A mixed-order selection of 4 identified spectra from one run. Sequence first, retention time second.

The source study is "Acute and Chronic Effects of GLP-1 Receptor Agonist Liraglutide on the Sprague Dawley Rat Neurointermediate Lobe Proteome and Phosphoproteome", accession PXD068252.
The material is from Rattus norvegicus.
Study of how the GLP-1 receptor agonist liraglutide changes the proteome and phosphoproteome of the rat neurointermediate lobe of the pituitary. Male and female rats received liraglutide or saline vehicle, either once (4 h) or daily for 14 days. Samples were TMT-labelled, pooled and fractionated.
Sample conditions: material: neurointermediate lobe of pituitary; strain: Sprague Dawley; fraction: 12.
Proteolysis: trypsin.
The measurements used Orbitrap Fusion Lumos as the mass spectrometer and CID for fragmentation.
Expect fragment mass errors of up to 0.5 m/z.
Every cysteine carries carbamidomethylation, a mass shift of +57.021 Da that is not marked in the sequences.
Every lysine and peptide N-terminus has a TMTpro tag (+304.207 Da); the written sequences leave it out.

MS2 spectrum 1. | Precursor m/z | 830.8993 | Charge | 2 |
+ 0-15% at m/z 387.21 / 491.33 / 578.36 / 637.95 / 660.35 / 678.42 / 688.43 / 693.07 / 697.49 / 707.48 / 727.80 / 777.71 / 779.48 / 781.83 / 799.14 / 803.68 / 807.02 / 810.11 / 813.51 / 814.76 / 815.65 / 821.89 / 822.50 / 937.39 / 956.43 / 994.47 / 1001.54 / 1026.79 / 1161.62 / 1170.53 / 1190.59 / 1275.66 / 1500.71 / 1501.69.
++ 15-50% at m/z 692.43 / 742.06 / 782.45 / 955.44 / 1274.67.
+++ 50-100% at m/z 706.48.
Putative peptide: WSQPPTCLHAC, probability 0.99
Fragment matches: b3 (706.48); b10++ (742.06); y8 (955.44); b8 (1274.67); precursor-H2O++ (821.89); b3 13C (707.48); y8 13C (956.43); b3-H2O (688.43); y10 (1170.53); b1 (491.33); a3 (678.42); b7 (1161.62); y3 (387.21); b8 13C (1275.66); b2 (578.36); y8-H2O (937.39); b6 (1001.54); y5 (660.35)
Elution time: 73.2 minutes

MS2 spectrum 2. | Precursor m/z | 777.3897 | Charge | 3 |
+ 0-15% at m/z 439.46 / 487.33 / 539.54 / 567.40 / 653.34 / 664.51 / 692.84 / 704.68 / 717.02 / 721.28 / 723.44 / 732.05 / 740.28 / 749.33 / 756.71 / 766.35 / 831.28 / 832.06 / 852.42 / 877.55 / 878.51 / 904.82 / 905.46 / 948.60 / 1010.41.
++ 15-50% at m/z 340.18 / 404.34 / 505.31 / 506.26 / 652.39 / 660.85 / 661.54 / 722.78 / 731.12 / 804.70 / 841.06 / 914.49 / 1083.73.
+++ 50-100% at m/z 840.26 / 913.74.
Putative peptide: VYPNVAENESAEAFPLEF, probability 0.99
Fragment matches: b13++ (840.26); b14++ (913.74); y4 (505.31); b11-H2O++ (731.12); b12++ (804.70); b9++ (660.85); y5 (652.39); y4 13C (506.26); b1 (404.34); b5 (877.55); b2 (567.40); b10++ (704.68); y8-H2O (905.46); y9 (1010.41); b5++ (439.46); b3 (664.51); b6 (948.60); y4-H2O (487.33); y6 (723.44); y7 (852.42)
Elution time: 128.8 minutes

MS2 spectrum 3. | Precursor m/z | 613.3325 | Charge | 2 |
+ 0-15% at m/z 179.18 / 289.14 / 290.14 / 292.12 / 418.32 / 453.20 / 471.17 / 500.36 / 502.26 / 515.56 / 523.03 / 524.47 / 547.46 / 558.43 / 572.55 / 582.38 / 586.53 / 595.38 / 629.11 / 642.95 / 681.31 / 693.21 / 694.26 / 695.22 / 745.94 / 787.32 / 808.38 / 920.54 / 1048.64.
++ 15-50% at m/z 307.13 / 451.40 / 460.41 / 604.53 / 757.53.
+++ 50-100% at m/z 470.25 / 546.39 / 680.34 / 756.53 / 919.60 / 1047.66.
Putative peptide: LGAPIYQC, probability 0.99
Fragment matches: b5 (756.53); b3 (546.39); b6 (919.60); y5 (680.34); y3 (470.25); b7 (1047.66); y2 (307.13); precursor-H2O++ (604.53); b5 13C (757.53); y2-H2O (289.14); y5 13C (681.31); b6 13C (920.54); b7 13C (1048.64); b1 (418.32); y7 (808.38); y3-NH3 (453.20); b3 13C (547.46); y1 (179.18); y3 13C (471.17)
Elution time: 88.2 minutes

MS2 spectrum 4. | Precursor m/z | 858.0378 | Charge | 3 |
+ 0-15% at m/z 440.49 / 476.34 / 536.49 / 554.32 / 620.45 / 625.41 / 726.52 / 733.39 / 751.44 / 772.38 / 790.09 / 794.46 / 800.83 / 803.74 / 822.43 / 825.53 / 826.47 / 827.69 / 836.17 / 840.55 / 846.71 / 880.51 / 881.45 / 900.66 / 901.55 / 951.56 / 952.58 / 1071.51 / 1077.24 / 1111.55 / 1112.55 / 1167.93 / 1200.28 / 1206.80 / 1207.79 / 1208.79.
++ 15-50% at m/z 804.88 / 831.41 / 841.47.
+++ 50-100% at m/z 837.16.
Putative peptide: DISMEACCTEGNQM[+15.9949]ANQHR, probability 0.99
Fragment matches: b12++ (837.16); b6 (951.56); b5 (880.51); b7 (1111.55); y4 (554.32); b4 (751.44); b6 13C (952.58); y9 (1071.51); b5 13C (881.45); y5 (625.41); y6 (772.38); b7 13C (1112.55); b4-H2O (733.39); b3 (620.45)
Elution time: 43.3 minutes